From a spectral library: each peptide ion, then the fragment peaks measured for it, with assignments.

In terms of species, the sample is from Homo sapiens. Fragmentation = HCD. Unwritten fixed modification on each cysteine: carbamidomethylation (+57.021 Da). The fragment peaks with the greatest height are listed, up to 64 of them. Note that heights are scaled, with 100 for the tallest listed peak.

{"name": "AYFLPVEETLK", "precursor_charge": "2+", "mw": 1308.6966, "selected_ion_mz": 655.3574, "mz": [102.055, 110.072, 120.081, 129.102, 130.086, 136.076, 143.118, 147.113, 159.092, 169.133, 173.128, 175.119, 185.128, 197.128, 199.108, 201.123, 207.113, 221.128, 223.107, 227.102, 233.165, 235.107, 240.134, 260.197, 261.159, 269.125, 276.167, 283.144, 300.155, 311.140, 326.171, 337.154, 342.130, 361.243, 382.126, 382.175, 408.229, 445.216, 455.213, 475.227, 490.289, 525.272, 525.768, 538.253, 556.262, 588.308, 619.329, 641.351, 651.333, 658.296, 659.295, 669.341, 689.357, 690.374, 718.392, 719.406, 797.438, 815.450, 823.430, 896.452, 928.536, 980.497, 1049.527, 1075.604], "rel": [2, 4, 63, 10, 5, 39, 2, 11, 2, 7, 4, 4, 3, 6, 4, 4, 59, 2, 5, 4, 16, 80, 4, 3, 5, 1, 5, 2, 2, 6, 5, 15, 2, 6, 1, 46, 24, 1, 7, 2, 6, 7, 8, 5, 7, 2, 6, 1, 7, 1, 2, 5, 2, 2, 3, 2, 4, 100, 2, 2, 17, 2, 4, 16], "assignment": ["imm(E)", "", "imm(F)", "y1-H2O+", "y1-NH3+", "imm(Y)", "", "y1+", "", "internal PV-CO", "", "", "", "internal PV", "", "", "a2+", "", "", "", "internal FL-CO", "b2+", "", "y2+", "internal FL", "", "", "internal YF-CO", "", "internal YF", "internal PVE", "", "", "y3+", "", "b3+", "y7++", "", "internal PVEE", "", "y4+", "", "", "", "internal PVEET", "", "y5+", "", "", "", "", "internal PVEETL", "", "", "y6+", "", "y7-H2O+", "y7+", "", "", "y8+", "", "", "y9+"]}
Match probability: 0.99